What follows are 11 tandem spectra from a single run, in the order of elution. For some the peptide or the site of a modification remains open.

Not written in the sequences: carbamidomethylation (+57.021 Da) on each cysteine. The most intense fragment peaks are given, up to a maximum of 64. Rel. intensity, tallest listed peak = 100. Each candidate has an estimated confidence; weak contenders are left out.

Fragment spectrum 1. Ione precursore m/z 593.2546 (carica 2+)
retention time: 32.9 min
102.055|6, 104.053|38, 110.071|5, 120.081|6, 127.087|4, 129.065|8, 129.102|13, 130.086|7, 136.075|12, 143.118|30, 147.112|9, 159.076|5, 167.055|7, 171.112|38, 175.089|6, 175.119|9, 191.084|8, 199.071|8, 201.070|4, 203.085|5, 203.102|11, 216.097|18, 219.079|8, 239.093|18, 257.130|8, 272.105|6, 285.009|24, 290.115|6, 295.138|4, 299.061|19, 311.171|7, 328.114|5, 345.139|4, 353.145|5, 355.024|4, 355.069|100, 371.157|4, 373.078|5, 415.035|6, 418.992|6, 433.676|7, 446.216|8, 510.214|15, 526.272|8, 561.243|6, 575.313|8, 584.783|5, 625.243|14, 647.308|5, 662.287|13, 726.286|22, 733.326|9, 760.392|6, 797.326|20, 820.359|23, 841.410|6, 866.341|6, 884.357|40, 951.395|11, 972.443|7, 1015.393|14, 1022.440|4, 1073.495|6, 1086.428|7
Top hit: VAMSATDGMM[Oxidation]R [weak] / VAMSATDGM[Oxidation]MR [weak]
Neutral mass: 1184.495 Da
Marked peaks (first sequence):
884.357 y8
104.053 immonium M
171.112 b2
143.118 a2
820.359 y8-CH4SO
726.286 y6
797.326 y7
510.214 y4
625.243 y5
1015.393 y9
662.287 y6-CH4SO
951.395 y9-CH4SO
733.326 b8
175.119 y1
446.216 y4-CH4SO
1086.428 y10
433.676 y8-H2O++
272.105 AMS-H2O internal
866.341 y8-H2O
561.243 y5-CH4SO
290.115 AMS internal
345.139 ATDG internal
1022.440 y10-CH4SO

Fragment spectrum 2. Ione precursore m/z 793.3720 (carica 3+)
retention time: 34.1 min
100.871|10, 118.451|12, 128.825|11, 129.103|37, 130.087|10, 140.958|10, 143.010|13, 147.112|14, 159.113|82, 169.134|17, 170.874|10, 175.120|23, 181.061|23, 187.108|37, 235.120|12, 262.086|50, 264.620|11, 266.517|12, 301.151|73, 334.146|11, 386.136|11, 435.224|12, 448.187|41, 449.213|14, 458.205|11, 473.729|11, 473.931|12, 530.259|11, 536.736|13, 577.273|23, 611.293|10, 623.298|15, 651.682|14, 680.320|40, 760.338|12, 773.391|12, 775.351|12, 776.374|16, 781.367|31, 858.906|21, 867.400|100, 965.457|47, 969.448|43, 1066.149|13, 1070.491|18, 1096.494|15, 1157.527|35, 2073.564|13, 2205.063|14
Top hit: SVNM[Oxidation]PVPHDVQSTTSTGSTSSNK with an M+1 precursor [very strong]
Backbone bonds with an ion: 12 of 22
Neutral mass: 2377.094 Da (M+1 peak)
Marked peaks:
867.400 y17++
159.113 a2
301.151 b3
262.086 NM[Oxidation] internal
965.457 y19++
969.448 y10
448.187 b4
680.320 y7
187.108 b2
129.103 y1-H2O
1157.527 y12
781.367 y8
577.273 PHDVQ internal
1070.491 y11
623.298 y6
449.213 VPHD internal
147.112 y1
435.224 y4
235.120 PH internal
458.205 VNM[Oxidation]P internal
130.087 y1-NH3

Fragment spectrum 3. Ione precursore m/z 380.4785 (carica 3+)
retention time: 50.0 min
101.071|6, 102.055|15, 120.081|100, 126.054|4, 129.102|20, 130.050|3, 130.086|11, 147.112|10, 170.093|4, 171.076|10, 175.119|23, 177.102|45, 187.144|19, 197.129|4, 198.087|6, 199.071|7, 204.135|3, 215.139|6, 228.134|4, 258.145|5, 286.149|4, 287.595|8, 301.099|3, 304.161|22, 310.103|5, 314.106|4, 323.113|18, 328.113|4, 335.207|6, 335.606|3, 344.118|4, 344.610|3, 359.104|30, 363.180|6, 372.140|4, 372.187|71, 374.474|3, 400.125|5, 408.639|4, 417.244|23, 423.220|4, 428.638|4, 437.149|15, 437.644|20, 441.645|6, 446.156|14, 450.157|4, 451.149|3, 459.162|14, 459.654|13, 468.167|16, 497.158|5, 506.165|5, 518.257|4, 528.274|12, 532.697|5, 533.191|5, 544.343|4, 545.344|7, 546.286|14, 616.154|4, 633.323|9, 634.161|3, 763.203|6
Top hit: GFTEEDFEK + a calcium ion in place of two protons (+37.947 Da) (site open) [very weak]
Neutral mass: 1138.414 Da
Marked peaks:
120.081 immonium F
177.102 a2
129.102 y1-H2O
468.167 y7++
102.055 immonium E
459.162 y7-H2O++
459.654 y7-NH3++
130.086 y1-NH3
147.112 y1
258.145 y2-H2O
532.697 y8-H2O++
533.191 y8-NH3++
423.220 y3
344.118 y5-H2O++
408.639 y6-H2O++
374.474 precursor-H2O+++
344.610 y5-NH3++

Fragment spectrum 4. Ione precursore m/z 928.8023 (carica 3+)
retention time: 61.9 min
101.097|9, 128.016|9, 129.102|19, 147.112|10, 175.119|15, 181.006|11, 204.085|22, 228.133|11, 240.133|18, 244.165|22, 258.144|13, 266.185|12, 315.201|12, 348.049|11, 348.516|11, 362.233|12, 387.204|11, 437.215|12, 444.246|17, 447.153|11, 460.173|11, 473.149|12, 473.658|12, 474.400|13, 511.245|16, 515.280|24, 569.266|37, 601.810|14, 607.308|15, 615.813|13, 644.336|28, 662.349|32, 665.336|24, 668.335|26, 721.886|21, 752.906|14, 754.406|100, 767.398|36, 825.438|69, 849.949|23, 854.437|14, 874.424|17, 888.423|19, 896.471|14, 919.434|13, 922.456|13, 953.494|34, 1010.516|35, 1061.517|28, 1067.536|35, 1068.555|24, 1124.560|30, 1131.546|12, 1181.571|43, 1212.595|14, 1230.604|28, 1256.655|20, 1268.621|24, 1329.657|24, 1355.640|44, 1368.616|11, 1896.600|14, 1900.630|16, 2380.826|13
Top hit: EKFASVPSGGGGGVVVSSGGGGGAAPAAAEAPK with an M+1 precursor [very strong]
Backbone bonds with an ion: 20 of 32
Neutral mass: 2783.385 Da (M+1 peak)
Marked peaks:
754.406 y8
825.438 y9
1355.640 y17
1181.571 y15
1067.536 y13
1010.516 y12
953.494 y11
662.349 b6
1124.560 y14
1230.604 b14
644.336 b6-H2O
1061.517 y27++
515.280 y5
665.336 b15++
1268.621 y16
1329.657 b15
244.165 y2
129.102 y1-H2O
240.133 b2-H2O
444.246 y4
511.245 PAAAEA internal
896.471 y10
1212.595 b14-H2O
922.456 precursor-H2O+++
258.144 b2
615.813 b14++
1131.546 b13
315.201 y3
387.204 b3-H2O
147.112 y1

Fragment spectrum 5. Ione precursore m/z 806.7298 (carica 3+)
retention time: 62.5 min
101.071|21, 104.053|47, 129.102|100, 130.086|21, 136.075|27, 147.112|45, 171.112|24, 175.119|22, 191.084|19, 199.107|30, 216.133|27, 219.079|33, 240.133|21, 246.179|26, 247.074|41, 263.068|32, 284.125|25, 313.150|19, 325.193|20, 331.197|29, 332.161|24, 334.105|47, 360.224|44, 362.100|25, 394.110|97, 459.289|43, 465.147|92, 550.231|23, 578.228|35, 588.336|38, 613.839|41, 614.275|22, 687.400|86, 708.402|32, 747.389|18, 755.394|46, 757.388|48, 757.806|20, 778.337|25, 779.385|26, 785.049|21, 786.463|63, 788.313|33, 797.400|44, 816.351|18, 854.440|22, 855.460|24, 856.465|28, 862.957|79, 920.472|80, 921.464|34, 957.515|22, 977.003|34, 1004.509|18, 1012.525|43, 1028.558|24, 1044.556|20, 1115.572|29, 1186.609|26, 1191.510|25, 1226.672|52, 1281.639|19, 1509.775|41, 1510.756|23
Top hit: M[Oxidation]DMAIDSKPGEPTNQVVEVNVK with an M+1 precursor [weak] / MDM[Oxidation]AIDSKPGEPTNQVVEVNVK with an M+1 precursor [weak]
Neutral mass: 2417.168 Da (M+1 peak)
Marked peaks (first sequence):
129.102 y1-H2O
394.110 b3
465.147 b4
687.400 y6
920.472 y17++
862.957 y16++
786.463 y7
1226.672 y11
104.053 immonium M
755.394 y14++
147.112 y1
360.224 y3
459.289 y4
1012.525 y19++
247.074 DM internal
613.839 y11++
1509.775 y14
588.336 y5
578.228 b5
977.003 y18++
219.079 DM-CO internal
263.068 b2
199.107 PT internal
216.133 SK internal
246.179 y2
284.125 PGE internal
1191.510 b11
1028.558 y9
171.112 PT-CO internal
550.231 a5
854.440 y16-NH3++
101.071 immonium Q
130.086 y1-NH3
313.150 PTN internal
816.351 b15++

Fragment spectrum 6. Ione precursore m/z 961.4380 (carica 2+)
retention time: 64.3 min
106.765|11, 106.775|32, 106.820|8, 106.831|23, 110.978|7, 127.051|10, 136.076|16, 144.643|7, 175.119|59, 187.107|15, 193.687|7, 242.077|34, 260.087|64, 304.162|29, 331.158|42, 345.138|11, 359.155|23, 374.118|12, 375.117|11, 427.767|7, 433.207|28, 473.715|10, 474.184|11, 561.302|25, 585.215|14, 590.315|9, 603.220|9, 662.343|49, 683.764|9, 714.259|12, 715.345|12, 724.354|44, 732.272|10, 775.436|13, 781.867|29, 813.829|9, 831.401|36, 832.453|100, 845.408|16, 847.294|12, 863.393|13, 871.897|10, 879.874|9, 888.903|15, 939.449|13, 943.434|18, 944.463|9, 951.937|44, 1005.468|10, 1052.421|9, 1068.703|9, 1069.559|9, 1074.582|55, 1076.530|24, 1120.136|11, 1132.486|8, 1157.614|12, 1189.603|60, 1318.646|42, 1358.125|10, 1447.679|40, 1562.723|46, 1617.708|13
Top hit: GSDVDEEDLEGLTKEER with an M+1 precursor [very strong]
Backbone bonds with an ion: 14 of 16
Neutral mass: 1920.861 Da (M+1 peak)
Marked peaks:
832.453 y7
260.087 b3
1189.603 y10
175.119 y1
1074.582 y9
662.343 y5
1562.723 y13
724.354 y12++
951.937 precursor-H2O++
1318.646 y11
1447.679 y12
831.401 y14++
242.077 b3-H2O
781.867 y13++
304.162 y2
433.207 y3
561.302 y4
359.155 b4
888.903 y15++
585.215 b6-H2O
775.436 y6
1617.708 b15
374.118 DEE internal
715.345 y12-H2O++
847.294 b8
714.259 b7-H2O
474.184 b5
732.272 b7
127.051 b2-H2O
944.463 y8-NH3
603.220 b6

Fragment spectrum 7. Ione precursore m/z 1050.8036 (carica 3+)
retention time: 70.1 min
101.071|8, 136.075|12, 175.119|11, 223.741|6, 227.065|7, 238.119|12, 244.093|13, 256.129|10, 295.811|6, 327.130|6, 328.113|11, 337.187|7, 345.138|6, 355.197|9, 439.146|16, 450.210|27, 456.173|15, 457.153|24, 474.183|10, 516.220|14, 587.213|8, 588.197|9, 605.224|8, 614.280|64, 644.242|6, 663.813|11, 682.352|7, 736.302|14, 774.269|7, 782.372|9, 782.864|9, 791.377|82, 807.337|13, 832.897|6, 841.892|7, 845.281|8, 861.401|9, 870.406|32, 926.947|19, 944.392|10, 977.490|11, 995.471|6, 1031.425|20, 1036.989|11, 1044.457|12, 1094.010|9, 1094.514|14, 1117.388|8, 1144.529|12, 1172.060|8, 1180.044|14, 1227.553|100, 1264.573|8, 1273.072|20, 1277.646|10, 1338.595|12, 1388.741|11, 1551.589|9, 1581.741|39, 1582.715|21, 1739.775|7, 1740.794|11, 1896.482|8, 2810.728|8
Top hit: QDTEMGEATNGYIGTPGTVPVSHAGNDSGMR with an M+1 precursor [very strong]
Backbone bonds with an ion: 20 of 30
Neutral mass: 3149.389 Da (M+1 peak)
Marked peaks:
1227.553 y12
791.377 y16++
614.280 y12++
1581.741 y16
870.406 y18++
450.210 y4
457.153 b4-NH3
1031.425 y10
1273.072 y26++
926.947 y19++
456.173 b4-H2O
736.302 y7
1180.044 y24++
516.220 y10++
1094.514 y22++ isotope
244.093 b2
807.337 y8
136.075 immonium Y
238.119 GTP-H2O internal
1144.529 y23++
1044.457 precursor-H2O+++
1338.595 y27++
175.119 y1
663.813 y13++
328.113 b3-NH3
1036.989 y21++
256.129 GTP internal
474.183 b4
944.392 y9
782.864 y16-NH3++
1094.010 y22++
588.197 b5-NH3
861.401 y18-H2O++
1551.589 b15-NH3
355.197 PGTV internal
782.372 y16-H2O++
1117.388 b11-NH3
605.224 b5
587.213 b5-H2O
101.071 a1
1264.573 y26-NH3++
845.281 b8-NH3
841.892 y17++
774.269 b7-NH3
1739.775 y18
227.065 b2-NH3
345.138 b3
327.130 b3-H2O
644.242 b6-H2O
832.897 y17-H2O++

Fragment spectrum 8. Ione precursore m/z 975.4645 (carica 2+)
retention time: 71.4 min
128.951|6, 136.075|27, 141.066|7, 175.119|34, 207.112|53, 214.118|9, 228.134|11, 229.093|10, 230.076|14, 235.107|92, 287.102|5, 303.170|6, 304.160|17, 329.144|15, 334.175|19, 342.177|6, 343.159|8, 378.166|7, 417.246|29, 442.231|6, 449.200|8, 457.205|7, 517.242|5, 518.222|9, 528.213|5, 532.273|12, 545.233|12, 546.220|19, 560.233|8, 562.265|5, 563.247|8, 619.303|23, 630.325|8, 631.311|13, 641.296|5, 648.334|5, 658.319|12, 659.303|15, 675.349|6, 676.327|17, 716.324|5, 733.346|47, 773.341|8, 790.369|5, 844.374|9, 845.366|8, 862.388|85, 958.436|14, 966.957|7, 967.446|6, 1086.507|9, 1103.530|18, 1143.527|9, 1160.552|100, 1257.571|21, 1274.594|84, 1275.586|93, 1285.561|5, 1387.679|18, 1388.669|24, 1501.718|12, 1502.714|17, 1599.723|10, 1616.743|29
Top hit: AYVN[Deamidated]NLNGQIENSDLER [strong]
Error: +0.9 ppm
Backbone bonds with an ion: 14 of 16
Neutral mass: 1948.914 Da
Marked peaks:
1160.552 y10
235.107 b2
862.388 y7
1274.594 y11
207.112 a2
733.346 y6
175.119 y1
1616.743 y14
417.246 y3
136.075 immonium Y
619.303 y5
1257.571 y11-NH3
546.220 b5-NH3
334.175 b3
1103.530 y9
1387.679 y12
304.160 y2
676.327 b6
1502.714 y13 isotope
659.303 b6-NH3
329.144 VN[Deamidated]N internal
230.076 N[Deamidated]N internal
532.273 y4
545.233 b5-H2O
1501.718 y13
658.319 b6-H2O
228.134 NL internal
1599.723 y14-NH3
844.374 y7-H2O
1143.527 y10-NH3
1086.507 y9-NH3
343.159 N[Deamidated]NL internal
563.247 b5
845.366 y7-NH3
449.200 b4
773.341 b7-NH3
457.205 N[Deamidated]NLN internal
378.166 YVN[Deamidated] internal
442.231 VN[Deamidated]NL internal
342.177 NLN internal
648.334 a6
716.324 y6-NH3
790.369 b7

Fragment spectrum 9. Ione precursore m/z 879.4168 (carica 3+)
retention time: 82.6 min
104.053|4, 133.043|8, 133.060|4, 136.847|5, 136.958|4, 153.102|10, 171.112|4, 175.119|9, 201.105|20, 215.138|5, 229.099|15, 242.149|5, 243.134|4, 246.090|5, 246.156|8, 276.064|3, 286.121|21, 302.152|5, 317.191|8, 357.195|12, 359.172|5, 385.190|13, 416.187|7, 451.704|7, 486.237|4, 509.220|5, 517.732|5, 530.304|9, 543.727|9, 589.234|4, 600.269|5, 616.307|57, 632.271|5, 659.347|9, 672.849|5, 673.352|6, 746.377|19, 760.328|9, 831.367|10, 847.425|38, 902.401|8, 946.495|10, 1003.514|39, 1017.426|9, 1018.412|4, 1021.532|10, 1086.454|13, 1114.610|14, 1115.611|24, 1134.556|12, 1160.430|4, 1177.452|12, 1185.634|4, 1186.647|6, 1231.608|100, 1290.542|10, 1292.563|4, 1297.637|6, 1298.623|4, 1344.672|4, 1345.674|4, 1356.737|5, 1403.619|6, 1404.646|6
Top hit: LETCQQAADCLLPMGVTSENVAAR with an M+2 precursor [very strong]
Backbone bonds with an ion: 19 of 23
Neutral mass: 2635.229 Da (M+2 peak)
Marked peaks:
1231.608 y12
616.307 y12++
1003.514 y10
847.425 y8
286.121 PMG internal
201.105 PM-CO internal
746.377 y7
229.099 PM internal
385.190 PMGV internal
1177.452 b10
1134.556 y11
831.367 b7
946.495 y9
1290.542 b11
175.119 y1
760.328 b6
530.304 y5
659.347 y6
1017.426 b9
317.191 y3
902.401 b8
133.043 immonium C(cam)
246.156 y2
673.352 y13++ isotope
1403.619 b12
672.849 y13++
215.138 a2
242.149 VAA internal
632.271 b5
486.237 PMGVT internal
171.112 VA internal
104.053 immonium M
243.134 b2
1160.430 b10-NH3
276.064 DC internal

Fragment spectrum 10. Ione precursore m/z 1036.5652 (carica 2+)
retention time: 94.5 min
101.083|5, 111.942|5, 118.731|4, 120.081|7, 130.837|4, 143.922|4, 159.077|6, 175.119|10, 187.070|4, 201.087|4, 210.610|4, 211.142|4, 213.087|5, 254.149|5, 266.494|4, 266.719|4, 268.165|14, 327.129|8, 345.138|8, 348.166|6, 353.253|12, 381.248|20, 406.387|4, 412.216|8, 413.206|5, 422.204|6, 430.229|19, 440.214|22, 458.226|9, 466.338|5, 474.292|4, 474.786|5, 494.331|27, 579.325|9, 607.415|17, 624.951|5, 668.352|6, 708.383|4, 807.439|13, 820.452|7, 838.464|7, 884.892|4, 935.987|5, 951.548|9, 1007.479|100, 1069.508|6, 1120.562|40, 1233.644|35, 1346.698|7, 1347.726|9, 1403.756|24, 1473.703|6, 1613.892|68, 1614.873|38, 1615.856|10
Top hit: GTEGLPLGIIIPESDLYQR with an M+1 precursor [strong]
Backbone bonds with an ion: 9 of 18
Neutral mass: 2071.116 Da (M+1 peak)
Marked peaks:
1007.479 y8
1613.892 y14
1120.562 y9
1233.644 y10
494.331 PLGII internal
1403.756 y12
440.214 b5-H2O
381.248 GLPL internal
430.229 a5
607.415 PLGIII internal
268.165 GLP internal
807.439 y14++
175.119 y1
579.325 y4
951.548 b10
458.226 b5
345.138 b4
327.129 b4-H2O
820.452 b9-H2O
838.464 b9
159.077 b2
668.352 b7
211.142 LP internal
187.070 EG internal

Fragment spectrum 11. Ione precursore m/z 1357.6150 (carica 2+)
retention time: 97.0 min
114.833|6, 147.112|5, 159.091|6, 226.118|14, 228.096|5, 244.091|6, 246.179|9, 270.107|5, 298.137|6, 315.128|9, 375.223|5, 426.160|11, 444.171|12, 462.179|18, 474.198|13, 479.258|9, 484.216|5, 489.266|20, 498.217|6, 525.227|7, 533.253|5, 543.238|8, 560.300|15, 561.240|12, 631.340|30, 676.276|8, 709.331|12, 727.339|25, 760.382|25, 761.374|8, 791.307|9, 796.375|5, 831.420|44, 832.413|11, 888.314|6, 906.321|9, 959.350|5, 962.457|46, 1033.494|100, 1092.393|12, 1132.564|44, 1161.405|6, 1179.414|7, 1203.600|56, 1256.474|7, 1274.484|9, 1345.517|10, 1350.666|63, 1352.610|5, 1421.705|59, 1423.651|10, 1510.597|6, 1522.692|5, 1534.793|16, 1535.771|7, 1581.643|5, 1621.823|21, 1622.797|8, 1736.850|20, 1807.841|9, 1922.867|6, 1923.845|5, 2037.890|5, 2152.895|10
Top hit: ASSSEVDDDADSLAFAVAMAEAANEVK with an M+1 precursor [very strong]
Backbone bonds with an ion: 21 of 26
Neutral mass: 2713.215 Da (M+1 peak)
Marked peaks:
1033.494 y10
1350.666 y13
1421.705 y14
1203.600 y12
962.457 y9
1132.564 y11
831.420 y8
631.340 y6
760.382 y7
1621.823 y16
489.266 y4
1736.850 y17
462.179 b5
1534.793 y15
560.300 y5
1092.393 b11
444.171 b5-H2O
246.179 y2
791.307 b8
315.128 b4-H2O
906.321 b9
1274.484 b13-H2O
543.238 b6-H2O
676.276 b7
1179.414 b12
1510.597 b15
244.091 NE internal
888.314 b9-H2O
1161.405 b12-H2O
959.350 b10-H2O
1581.643 b16
228.096 b3-H2O
375.223 y3
147.112 y1

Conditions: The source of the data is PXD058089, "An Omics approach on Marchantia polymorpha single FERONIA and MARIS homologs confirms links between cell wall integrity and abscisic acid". Sample origin: Marchantia polymorpha. Experimental condition: run type: fraction series; material: thallus with rhizoids; pooled conditions: Tak-1, Tak-2, Mpfer-1, Mpmri-1; extract: strong cation exchange fractionation; fraction: SCX fraction 5. The sample was digested using trypsin. Fragment spectra were generated by HCD and measured on Q Exactive Plus.